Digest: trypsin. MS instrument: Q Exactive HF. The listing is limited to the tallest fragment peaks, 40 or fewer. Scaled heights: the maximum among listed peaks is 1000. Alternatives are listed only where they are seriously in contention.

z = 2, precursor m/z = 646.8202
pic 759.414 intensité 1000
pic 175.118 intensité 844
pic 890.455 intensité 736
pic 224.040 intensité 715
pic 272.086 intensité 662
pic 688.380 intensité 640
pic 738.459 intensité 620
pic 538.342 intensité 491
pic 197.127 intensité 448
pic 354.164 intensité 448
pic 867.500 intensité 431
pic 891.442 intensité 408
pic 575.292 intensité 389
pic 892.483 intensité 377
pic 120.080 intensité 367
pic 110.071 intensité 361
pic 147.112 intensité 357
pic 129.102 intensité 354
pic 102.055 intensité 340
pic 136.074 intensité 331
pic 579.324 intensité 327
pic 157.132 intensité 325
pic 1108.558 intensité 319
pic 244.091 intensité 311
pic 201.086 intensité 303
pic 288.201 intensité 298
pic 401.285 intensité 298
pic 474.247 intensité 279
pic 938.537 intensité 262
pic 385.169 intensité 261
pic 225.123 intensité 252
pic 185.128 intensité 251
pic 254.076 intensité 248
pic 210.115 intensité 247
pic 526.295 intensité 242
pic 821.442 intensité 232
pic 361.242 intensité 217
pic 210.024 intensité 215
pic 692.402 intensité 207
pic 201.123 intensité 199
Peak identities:
y1	175.118
y4	474.247
y5	575.292
y6	688.380
y7	759.414
y8	890.455
b3-H2O	272.086
b4-H2O	385.169
Candidate: DSSLMAITPAMR, probability 0.99
Modified residues: none | Monoisotopic mass: 1291.6264 Da | Share of listed intensity explained: 31% | Bonds covered: 6 of 11 | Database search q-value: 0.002 | Neutral mass: 1291.626 Da | Stretches of unproven order: D1-L4, P9-M11